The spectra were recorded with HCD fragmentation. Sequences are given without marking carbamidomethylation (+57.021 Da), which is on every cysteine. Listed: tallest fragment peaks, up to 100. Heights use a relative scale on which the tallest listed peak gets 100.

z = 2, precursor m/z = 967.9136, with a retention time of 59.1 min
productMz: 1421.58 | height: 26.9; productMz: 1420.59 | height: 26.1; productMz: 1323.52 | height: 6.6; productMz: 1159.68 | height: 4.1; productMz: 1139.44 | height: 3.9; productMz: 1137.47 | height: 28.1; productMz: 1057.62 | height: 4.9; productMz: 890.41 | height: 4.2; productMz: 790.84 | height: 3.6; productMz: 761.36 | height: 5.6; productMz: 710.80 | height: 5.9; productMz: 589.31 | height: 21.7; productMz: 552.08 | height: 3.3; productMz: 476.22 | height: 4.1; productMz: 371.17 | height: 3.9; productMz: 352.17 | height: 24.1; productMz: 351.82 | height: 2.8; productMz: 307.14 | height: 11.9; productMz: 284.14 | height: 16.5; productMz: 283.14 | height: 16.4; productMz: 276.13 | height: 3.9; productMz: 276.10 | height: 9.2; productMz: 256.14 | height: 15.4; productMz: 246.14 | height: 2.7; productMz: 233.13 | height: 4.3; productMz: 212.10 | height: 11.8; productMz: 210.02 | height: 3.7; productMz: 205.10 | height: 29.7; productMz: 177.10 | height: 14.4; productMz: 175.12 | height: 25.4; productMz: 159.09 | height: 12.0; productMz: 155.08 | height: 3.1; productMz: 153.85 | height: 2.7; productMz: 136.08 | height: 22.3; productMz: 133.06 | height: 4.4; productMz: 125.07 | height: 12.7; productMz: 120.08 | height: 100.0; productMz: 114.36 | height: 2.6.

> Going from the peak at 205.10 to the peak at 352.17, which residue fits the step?
The observed gap, 147.07, agrees with the residue mass of phenylalanine (F), 147.07.

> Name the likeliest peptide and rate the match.
#1 GFFYPWSCEGDIWDR (prob. 99%)

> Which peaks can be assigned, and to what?
175.12	y1
476.22	y3
589.31	y4
761.36	y6
890.41	y7
1137.47	y9
1323.52	y10
1420.59	y11
710.80	y11²⁺
205.10	b2
352.17	b3
177.10	a2
256.14	internal PW-CO
284.14	internal PW
371.17	internal PWS
120.08	imm. F
136.08	imm. Y
159.09	imm. W
1421.58	y11 isotope

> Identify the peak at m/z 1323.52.
The identity of the m/z 1323.52 peak is y10: the last 10 residues (WSCEGDIWDR), charge 1+.

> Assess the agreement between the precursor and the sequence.
Since the calculated m/z is 967.9120, the error works out to +1.7 ppm.

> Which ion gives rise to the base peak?
m/z 120.08 is due to imm. F, that is, the immonium ion of phenylalanine.